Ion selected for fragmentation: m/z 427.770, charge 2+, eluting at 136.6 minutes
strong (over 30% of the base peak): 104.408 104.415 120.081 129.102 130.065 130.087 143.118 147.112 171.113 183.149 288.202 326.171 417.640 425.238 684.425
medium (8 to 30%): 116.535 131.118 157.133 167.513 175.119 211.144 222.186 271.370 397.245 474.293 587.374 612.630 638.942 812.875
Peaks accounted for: y1-H2O (129.102) | y1-NH3 (130.087) | a2 (143.118) | y1 (147.112) | b2 (171.113) | int PLD (326.171) | int PLDV (425.238) | y4 (474.293) | y5 (587.374) | y6 (684.425)
Suggested sequence: VAPLDVLK
P(correct): 99%
Mods: none
Molecular formula: C40H71N9O11
Share of listed intensity explained: 49%
Bond coverage: 4 of 7
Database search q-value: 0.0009
Taxon: Bordetella bronchiseptica
Precursor neutral mass: 853.525 Da

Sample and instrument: Sample species: Bordetella bronchiseptica. Conditions of this sample: material: cells; medium: Stainer-Scholte medium. Proteins were cut into peptides with trypsin. The instrument used was Q Exactive.